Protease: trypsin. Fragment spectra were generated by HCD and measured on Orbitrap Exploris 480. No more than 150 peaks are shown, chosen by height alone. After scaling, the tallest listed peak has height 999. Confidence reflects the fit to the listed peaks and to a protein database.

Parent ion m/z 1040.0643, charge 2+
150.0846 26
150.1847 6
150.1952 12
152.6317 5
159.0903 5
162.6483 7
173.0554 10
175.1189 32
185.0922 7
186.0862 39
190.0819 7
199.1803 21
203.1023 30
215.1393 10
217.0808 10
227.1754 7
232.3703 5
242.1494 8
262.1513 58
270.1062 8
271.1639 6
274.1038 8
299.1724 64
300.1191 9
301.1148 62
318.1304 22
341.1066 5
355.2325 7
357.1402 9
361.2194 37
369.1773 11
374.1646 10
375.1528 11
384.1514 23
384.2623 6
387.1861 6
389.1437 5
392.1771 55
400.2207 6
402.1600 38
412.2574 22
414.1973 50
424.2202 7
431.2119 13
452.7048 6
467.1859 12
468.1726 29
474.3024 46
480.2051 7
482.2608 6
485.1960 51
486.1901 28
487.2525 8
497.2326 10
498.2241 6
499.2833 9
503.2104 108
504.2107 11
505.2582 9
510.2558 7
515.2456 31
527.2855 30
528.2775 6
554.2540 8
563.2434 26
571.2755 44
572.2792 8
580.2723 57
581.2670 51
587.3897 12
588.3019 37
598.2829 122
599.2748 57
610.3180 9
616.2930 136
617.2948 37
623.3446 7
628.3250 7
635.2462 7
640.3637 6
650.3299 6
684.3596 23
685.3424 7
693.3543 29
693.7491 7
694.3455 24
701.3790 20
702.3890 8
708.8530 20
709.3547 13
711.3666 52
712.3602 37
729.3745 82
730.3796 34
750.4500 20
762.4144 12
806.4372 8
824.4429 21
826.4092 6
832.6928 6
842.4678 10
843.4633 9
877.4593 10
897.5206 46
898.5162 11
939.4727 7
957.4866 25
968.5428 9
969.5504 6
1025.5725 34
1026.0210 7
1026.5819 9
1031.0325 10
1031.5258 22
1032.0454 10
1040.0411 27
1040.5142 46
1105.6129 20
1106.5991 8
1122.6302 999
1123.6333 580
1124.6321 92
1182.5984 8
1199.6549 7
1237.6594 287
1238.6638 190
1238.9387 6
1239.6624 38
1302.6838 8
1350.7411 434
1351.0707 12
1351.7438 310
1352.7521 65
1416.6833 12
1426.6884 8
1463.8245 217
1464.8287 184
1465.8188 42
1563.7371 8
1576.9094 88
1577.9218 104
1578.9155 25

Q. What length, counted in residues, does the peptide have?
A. Length: 19 residues.

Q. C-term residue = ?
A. Arginine, written R.

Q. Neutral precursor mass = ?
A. Taking the proton mass 1.00728 off the m/z and then multiplying by 2 gives 2078.114 Da.

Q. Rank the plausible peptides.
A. TTDGQLILDPGAFYILVSR (90%)

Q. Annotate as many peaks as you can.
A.
173.0554  DG internal
175.1189  y1
185.0922  b2-H2O
186.0862  GQ internal
199.1803  LI-CO internal
203.1023  b2
217.0808  TD internal
227.1754  LI internal
242.1494  QL internal
262.1513  y2
270.1062  DPG internal
274.1038  TDG internal
299.1724  GQL internal
300.1191  b3-H2O
301.1148  DGQ internal
318.1304  b3
355.2325  QLI internal
357.1402  b4-H2O
361.2194  y3
375.1528  b4
402.1600  TDGQ internal
412.2574  GQLI internal
414.1973  DGQL internal
424.2202  FYI internal
474.3024  y4
485.1960  b5-H2O
503.2104  b5
504.2107  b5 iso1
587.3897  y5
588.3019  a6
598.2829  b6-H2O
616.2930  b6
617.2948  b6 iso1
701.3790  a7
711.3666  b7-H2O
729.3745  b7
730.3796  b7 iso1
750.4500  y6
824.4429  b8-H2O
842.4678  b8
897.5206  y7
898.5162  y7 iso1
939.4727  b9-H2O
957.4866  b9
1025.5725  y9
1026.5819  y9 iso1
1105.6129  y10-NH3
1122.6302  y10
1123.6333  y10 iso1
1124.6321  y10 iso2
1182.5984  b12
1237.6594  y11
1238.6638  y11 iso1
1239.6624  y11 iso2
1350.7411  y12
1351.7438  y12 iso1
1352.7521  y12 iso2
1463.8245  y13
1464.8287  y13 iso1
1576.9094  y14
1577.9218  y14 iso1
1578.9155  y14 iso2